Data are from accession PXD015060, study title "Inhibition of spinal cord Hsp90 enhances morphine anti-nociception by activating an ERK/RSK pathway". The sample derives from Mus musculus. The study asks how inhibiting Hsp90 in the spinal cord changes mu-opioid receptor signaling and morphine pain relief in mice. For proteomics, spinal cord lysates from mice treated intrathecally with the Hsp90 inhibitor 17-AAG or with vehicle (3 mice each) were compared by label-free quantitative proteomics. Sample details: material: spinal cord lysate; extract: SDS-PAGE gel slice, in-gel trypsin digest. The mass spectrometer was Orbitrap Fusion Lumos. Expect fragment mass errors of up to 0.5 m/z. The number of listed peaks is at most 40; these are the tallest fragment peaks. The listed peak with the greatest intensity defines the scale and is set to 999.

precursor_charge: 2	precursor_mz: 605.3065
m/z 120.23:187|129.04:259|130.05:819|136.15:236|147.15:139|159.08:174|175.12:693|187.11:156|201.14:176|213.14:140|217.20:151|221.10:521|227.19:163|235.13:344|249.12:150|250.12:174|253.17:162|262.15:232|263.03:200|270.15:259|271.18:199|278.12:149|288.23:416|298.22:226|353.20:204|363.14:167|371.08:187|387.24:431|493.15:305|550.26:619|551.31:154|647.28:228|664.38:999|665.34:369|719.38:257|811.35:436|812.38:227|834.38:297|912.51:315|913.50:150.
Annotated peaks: 175.12 y1 +R, 288.23 y2 +L, 387.24 y3 +V, 550.26 y4 +Y, 664.38 y5 +N, 811.35 y6 +F, 912.51 y7 +T, 298.22 b2 +[Ammonia-loss]-QW, 371.08 a3, 270.15 a2 or y2-H2O, 120.23 imm F, 136.15 imm Y, 159.08 imm W, 551.31 y4 isotope, 665.34 y5 isotope, 812.38 y6 isotope, 913.50 y7 isotope
Candidate: [Ammonia-loss]-QWTFNYVLR (confidence 0.99)
PTMs: ammonia loss on the N-terminus; Calculated monoisotopic mass: 1208.5978 Da; Error: +0.5 ppm; Backbone bonds with an ion: 7 of 8; Species: Mus musculus; Neutral mass: 1208.598 Da